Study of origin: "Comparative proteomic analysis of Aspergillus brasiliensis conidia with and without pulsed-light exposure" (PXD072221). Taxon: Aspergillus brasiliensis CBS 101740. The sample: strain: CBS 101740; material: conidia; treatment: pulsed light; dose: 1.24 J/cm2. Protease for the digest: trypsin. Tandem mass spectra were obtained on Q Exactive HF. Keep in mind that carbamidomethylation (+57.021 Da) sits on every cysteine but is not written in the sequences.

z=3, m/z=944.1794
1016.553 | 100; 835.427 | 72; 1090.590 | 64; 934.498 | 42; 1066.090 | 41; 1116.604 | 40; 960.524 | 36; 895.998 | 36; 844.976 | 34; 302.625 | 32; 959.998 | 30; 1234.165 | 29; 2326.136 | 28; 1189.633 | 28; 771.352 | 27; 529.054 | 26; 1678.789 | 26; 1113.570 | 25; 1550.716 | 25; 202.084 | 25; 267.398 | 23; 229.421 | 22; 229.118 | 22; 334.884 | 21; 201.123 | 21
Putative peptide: EVVEAATVIETPPLVAVGVVGYIETPR, carrying a sodium ion in place of a proton (+21.982 Da) at an undetermined site (uncertain, 40%)
Neutral mass: 2829.516 Da
Ion assignments:
1016.553 | 100 [y19 2+]; 835.427 | 72 [y7]; 1090.590 | 64 [y10]; 934.498 | 42 [y8]; 1066.090 | 41 [y20 2+]; 1116.604 | 40 [y21 2+]; 960.524 | 36 [?]; 895.998 | 36 [?]; 844.976 | 34 [?]; 302.625 | 32 [?]; 959.998 | 30 [y18 2+]; 1234.165 | 29 [?]; 2326.136 | 28 [?]; 1189.633 | 28 [?]; 771.352 | 27 [?]; 529.054 | 26 [?]; 1678.789 | 26 [?]; 1113.570 | 25 [?]; 1550.716 | 25 [?]; 202.084 | 25 [?]; 267.398 | 23 [?]; 229.421 | 22 [?]; 229.118 | 22 [b2]; 334.884 | 21 [?]; 201.123 | 21 [a2]